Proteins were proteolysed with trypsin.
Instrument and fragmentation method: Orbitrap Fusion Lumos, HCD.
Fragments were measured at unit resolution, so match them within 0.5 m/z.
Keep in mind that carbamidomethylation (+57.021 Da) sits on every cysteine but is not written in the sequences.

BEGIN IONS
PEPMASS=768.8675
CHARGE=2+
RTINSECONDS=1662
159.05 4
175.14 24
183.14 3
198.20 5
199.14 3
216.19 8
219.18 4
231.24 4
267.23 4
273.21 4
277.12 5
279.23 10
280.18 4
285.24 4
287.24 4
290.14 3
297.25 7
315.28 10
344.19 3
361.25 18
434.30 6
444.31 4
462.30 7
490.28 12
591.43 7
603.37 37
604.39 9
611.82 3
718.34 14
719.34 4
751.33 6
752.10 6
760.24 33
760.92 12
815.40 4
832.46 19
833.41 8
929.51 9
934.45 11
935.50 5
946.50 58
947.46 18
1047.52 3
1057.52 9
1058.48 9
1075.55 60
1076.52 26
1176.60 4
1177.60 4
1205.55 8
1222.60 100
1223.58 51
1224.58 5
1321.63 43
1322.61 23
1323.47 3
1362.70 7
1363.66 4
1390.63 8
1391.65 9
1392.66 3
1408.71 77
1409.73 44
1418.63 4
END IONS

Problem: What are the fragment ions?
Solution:
| m/z | ion |
|---|---|
| 175.14 | y1+ |
| 198.20 | b2-H2O+ |
| 216.19 | b2+ |
| 273.21 | y2-NH3+ |
| 287.24 | a3+ |
| 290.14 | y2+ |
| 297.25 | b3-H2O+ |
| 315.28 | b3+ |
| 344.19 | y3-NH3+ |
| 361.25 | y3+ |
| 434.30 | a4+ |
| 444.31 | b4-H2O+ |
| 462.30 | b4+ |
| 490.28 | y4+ |
| 591.43 | b5+ |
| 603.37 | y5+ |
| 604.39 | y5+ M+1 |
| 611.82 | y10++ |
| 718.34 | y6+ |
| 719.34 | y6+ M+1 |
| 760.24 | prec-H2O++ |
| 815.40 | y7-NH3+ |
| 832.46 | y7+ |
| 833.41 | y7+ M+1 |
| 929.51 | y8-NH3+ |
| 934.45 | b8+ |
| 935.50 | b8+ M+1 |
| 946.50 | y8+ |
| 947.46 | y8+ M+1 |
| 1047.52 | b9+ |
| 1057.52 | y9-H2O+ |
| 1075.55 | y9+ |
| 1076.52 | y9+ M+1 |
| 1176.60 | b10+ |
| 1205.55 | y10-NH3+ |
| 1222.60 | y10+ |
| 1223.58 | y10+ M+1 |
| 1321.63 | y11+ |
| 1322.61 | y11+ M+1 |
| 1362.70 | b12+ |
| 1363.66 | b12+ M+1 |
| 1390.63 | y12-H2O+ |
| 1391.65 | y12-NH3+ |
| 1392.66 | y12-NH3+ M+1 |
| 1408.71 | y12+ |
| 1409.73 | y12+ M+1 |

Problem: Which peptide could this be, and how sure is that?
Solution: KSVFENNDLEADR (0.99)